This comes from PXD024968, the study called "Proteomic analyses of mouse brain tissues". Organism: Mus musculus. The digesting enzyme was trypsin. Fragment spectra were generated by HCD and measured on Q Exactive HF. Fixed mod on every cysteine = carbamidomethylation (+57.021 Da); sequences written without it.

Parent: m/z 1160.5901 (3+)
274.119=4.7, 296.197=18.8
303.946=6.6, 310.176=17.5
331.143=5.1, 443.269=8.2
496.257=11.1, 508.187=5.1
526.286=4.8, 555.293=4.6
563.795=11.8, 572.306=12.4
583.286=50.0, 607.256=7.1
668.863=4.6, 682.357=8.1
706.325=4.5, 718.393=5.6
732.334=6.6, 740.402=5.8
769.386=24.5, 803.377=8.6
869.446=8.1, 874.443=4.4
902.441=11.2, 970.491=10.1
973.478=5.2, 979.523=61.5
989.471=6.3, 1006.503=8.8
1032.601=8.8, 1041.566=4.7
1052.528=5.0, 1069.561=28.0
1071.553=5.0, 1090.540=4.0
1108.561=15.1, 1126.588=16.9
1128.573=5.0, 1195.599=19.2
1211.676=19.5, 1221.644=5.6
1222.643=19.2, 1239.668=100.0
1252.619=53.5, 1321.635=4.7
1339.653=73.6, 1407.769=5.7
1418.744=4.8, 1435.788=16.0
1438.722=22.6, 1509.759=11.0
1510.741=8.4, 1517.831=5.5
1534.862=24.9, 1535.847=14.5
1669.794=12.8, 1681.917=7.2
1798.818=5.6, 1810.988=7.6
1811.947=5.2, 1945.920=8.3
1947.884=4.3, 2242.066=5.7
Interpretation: QLRDVQETVGLPVVFECAVSGSEPISVSWYK (confidence 99%)
Mods: only the fixed ones
Theoretical neutral mass: 3478.7443 Da
Precursor error: +1.2 ppm
Intensity explained: 84%
Species: Mus musculus
Assigned peaks: 274.119 = SW internal, 296.197 = PVV internal, 310.176 = y2, 331.143 = CAV internal, 496.257 = y3, 508.187 = FECA internal, 526.286 = b9-H2O^2, 563.795 = b10^2, 572.306 = PVVFE internal, 583.286 = y4, 668.863 = b12^2, 682.357 = y5, 718.393 = b13^2, 732.334 = PVVFEC internal, 740.402 = b6, 769.386 = y6, 869.446 = b7, 970.491 = b8, 979.523 = y8, 1041.566 = a9, 1052.528 = b9-NH3, 1069.561 = b9, 1108.561 = y9, 1126.588 = b10, 1195.599 = y10, 1211.676 = a11, 1221.644 = b11-H2O, 1222.643 = b11-NH3, 1239.668 = b11, 1252.619 = y11, 1321.635 = y12-H2O, 1339.653 = y12, 1418.744 = b13-NH3, 1435.788 = b13, 1438.722 = y13, 1509.759 = y14, 1517.831 = b14-NH3, 1534.862 = b14, 1669.794 = y15, 1681.917 = b15, 1798.818 = y16, 1810.988 = b16, 1945.920 = y17